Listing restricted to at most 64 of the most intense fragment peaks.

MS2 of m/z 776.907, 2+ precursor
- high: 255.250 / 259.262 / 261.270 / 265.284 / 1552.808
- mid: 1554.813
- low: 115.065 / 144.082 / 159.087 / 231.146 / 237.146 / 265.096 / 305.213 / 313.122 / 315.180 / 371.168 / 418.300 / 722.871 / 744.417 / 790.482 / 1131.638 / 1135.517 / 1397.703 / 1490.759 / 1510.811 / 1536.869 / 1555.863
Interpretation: [TMTpro]-IGTGGQVVDC[Carbamidomethyl]SR
Match probability: 0.60
Competing matches: nothing close
Peak identities: [(305.213, "intact tag"), (418.300, "b(1)"), (1131.638, "b(9)"), (1135.517, "y(11)"), (1552.808, "precursor")]

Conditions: The sample originates from Cricetulus griseus. Conditions of this sample: run type: fraction series; strain: CHO-K1 GS; material: cells; extract: tryptic peptides, high pH reversed-phase fraction; fraction: fraction 2. Cleavage enzyme: trypsin. Acquisition was done on timsTOF Pro.